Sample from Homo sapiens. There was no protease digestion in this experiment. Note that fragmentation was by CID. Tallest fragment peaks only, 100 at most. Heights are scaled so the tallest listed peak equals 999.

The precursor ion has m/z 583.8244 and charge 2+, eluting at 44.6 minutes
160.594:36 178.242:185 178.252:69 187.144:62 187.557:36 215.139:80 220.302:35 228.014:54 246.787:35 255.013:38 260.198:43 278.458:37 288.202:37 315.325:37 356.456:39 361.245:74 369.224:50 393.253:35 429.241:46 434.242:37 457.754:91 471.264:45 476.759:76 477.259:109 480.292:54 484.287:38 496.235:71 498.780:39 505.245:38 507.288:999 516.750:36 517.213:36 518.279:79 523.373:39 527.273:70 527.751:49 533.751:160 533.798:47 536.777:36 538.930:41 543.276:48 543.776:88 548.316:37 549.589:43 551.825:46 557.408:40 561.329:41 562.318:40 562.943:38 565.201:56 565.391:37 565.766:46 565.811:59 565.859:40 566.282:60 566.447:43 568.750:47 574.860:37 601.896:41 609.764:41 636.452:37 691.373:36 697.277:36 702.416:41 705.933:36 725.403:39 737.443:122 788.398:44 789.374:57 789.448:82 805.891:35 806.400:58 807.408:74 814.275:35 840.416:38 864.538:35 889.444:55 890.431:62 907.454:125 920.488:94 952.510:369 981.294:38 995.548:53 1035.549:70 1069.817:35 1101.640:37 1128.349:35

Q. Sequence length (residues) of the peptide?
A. Residues: 10.

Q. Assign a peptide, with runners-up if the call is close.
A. TLYSNNITKL
Posterior probability: 99%

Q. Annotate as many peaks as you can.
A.
m/z 260.198: y2
m/z 361.245: y3
m/z 702.416: y6
m/z 789.448: y7
m/z 952.510: y8
m/z 476.759: y8²⁺
m/z 215.139: b2
m/z 806.400: b7
m/z 907.454: b8
m/z 1035.549: b9
m/z 518.279: b9²⁺
m/z 788.398: b7-H2O
m/z 789.374: b7-NH3
m/z 889.444: b8-H2O
m/z 890.431: b8-NH3
m/z 187.144: a2

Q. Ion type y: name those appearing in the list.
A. y2, y3, y6, y7 and y8.

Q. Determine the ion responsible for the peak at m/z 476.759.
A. m/z: 476.759 | Ion: y8²⁺ | Description: the last 8 residues (YSNNITKL), charge 2+

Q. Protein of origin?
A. NAD(P) transhydrogenase, mitochondrial (NNT, Q13423), residues 386 to 395.